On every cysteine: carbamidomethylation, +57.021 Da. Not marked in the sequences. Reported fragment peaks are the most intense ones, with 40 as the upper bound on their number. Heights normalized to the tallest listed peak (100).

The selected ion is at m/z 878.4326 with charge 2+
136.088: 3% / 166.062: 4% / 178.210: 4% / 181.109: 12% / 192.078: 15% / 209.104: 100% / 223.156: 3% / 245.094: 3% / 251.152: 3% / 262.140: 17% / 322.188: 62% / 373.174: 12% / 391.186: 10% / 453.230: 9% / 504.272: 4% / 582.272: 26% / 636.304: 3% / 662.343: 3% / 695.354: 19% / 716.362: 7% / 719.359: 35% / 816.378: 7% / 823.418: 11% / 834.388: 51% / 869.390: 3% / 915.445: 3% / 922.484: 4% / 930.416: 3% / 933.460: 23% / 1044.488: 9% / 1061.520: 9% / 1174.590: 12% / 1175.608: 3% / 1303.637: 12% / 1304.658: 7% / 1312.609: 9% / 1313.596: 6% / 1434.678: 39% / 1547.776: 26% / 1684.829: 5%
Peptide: AHIMEIQVN[+0.9840]GGTIEDK, probability 0.99
Modified residues: deamidation on N9
Calculated mass: 1754.8509 Da
Explained intensity: 88%
Order taken from the database: G11-T12, D15-K16
Peak labels:
- a_2, 181.11
- b_2, 209.10
- int(HI-28), 223.16
- int(HI), 251.15
- y_2, 262.14
- b_3, 322.19
- y_3-18, 373.17
- y_3, 391.19
- b_4, 453.23
- y_4, 504.27
- b_5, 582.27
- y_6, 662.34
- b_6, 695.35
- y_7, 719.36
- y_8-18, 816.38
- b_7, 823.42
- y_8, 834.39
- y_9-18, 915.45
- b_8, 922.48
- y_9, 933.46
- y_10-17, 1044.49
- y_10, 1061.52
- y_11, 1174.59
- y_12, 1303.64
- y_13, 1434.68
- y_14, 1547.78
- y_15, 1684.83

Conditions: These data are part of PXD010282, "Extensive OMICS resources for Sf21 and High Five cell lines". Organisms in this study: Spodoptera frugiperda and Trichoplusia ni. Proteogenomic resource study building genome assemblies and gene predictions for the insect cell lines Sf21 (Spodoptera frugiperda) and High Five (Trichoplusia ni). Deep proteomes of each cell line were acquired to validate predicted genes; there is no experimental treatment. Recorded for this sample: strain: High Five; material: cells; extract: tryptic peptides, high pH reversed-phase prefractionated; method: MaxQuant Andromeda peak list, HCD FTMS. The digestion used trypsin. The peak lists were processed by MaxQuant, which moves fragments of known charge to their 1+ m/z.